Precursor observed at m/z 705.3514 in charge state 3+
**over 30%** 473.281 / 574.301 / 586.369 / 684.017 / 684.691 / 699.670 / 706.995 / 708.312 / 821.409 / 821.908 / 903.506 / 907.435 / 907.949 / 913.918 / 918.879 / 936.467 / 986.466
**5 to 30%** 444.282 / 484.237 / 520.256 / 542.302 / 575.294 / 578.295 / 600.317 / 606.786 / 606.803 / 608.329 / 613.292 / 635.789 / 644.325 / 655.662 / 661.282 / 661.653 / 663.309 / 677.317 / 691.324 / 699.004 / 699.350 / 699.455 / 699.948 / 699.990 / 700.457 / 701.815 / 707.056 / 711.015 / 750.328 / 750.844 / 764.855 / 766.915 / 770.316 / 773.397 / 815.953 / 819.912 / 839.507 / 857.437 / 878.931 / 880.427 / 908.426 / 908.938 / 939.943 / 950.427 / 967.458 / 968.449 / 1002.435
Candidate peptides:
#1 LEGIWHSGSPM[Oxidation]GM[Oxidation]IINAIR | 0.99
Chemical formula: C92H148N26O27S2
Calculated monoisotopic mass: 2113.0449 Da
Bond coverage: 9 of 18
Precursor neutral mass: 2113.032 Da
Stretches of unproven order: L1-E2, I4-G8, P10-M11, G12-M13, N16-A17, I18-R19
Marked peaks: [(473.281, "y4"), (484.237, "b9++"), (542.302, "y10-CH4SO++"), (574.301, "y10++"), (586.369, "y5"), (684.017, "precursor-CH4SO+++"), (699.350, "precursor-H2O+++"), (699.455, "y6"), (699.670, "precursor-NH3+++"), (708.312, "b13++"), (764.855, "b14++"), (839.507, "y8-CH4SO"), (880.427, "b8"), (903.506, "y8"), (907.949, "y16++"), (913.918, "b17++"), (936.467, "y17++"), (967.458, "b9")]

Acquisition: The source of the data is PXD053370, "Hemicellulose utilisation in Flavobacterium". Sample: Flavobacterium sp. F52. Conditions of this sample: strain: DSM2064 (UW101); material: whole cells; medium: minimal A medium with xyloglucan. Digestion of the proteins employed trypsin. Recorded on Orbitrap Fusion.